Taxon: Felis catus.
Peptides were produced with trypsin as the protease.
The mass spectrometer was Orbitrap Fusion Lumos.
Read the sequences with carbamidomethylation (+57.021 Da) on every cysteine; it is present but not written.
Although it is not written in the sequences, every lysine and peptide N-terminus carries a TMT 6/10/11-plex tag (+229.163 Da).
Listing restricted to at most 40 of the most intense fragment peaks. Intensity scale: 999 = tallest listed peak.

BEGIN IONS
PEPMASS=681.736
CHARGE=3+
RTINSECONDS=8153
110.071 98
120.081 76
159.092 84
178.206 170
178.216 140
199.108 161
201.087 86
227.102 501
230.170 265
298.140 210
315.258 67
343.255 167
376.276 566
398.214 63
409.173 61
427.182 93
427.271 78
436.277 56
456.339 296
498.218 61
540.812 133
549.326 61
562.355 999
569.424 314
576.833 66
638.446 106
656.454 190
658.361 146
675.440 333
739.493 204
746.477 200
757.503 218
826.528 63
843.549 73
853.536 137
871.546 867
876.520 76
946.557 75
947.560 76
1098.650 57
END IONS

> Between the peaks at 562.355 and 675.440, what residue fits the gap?
The residue mass of leucine or isoleucine (L/I) is 113.084, which matches the gap of 113.085.

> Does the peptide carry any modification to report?
No reportable modification.

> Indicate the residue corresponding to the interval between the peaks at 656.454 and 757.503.
The residue matching the gap of 101.049 is threonine (T), residue mass 101.048.

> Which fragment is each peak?
376.276 = y1 +K, 562.355 = y2 +W, 675.440 = y3 +L, 746.477 = y4 +A, 946.557 = y6 +AE, 343.255 = b1 +L, 456.339 = b2 +I, 569.424 = b3 +L, 656.454 = b4 +S, 757.503 = b5 +T, 871.546 = b6 +N, 638.446 = b4-H2O, 739.493 = b5-H2O, 853.536 = b6-H2O, 315.258 = a1, 843.549 = a6, 199.108 = int PE-CO, 201.087 = int EA, 227.102 = int PE, 298.140 = int PEA, 427.182 = int PEAE, 498.218 = int PEAEA, 159.092 = imm(W), 230.170 = tag ion, 947.560 = y6 13C

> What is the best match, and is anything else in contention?
LILSTNPEAEALWK [near certain]

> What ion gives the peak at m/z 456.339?
m/z 456.339 is assigned as b2, that is, the first 2 residues (LI), charge 1+.

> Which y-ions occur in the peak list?
y1, y2, y3, y4 and y6.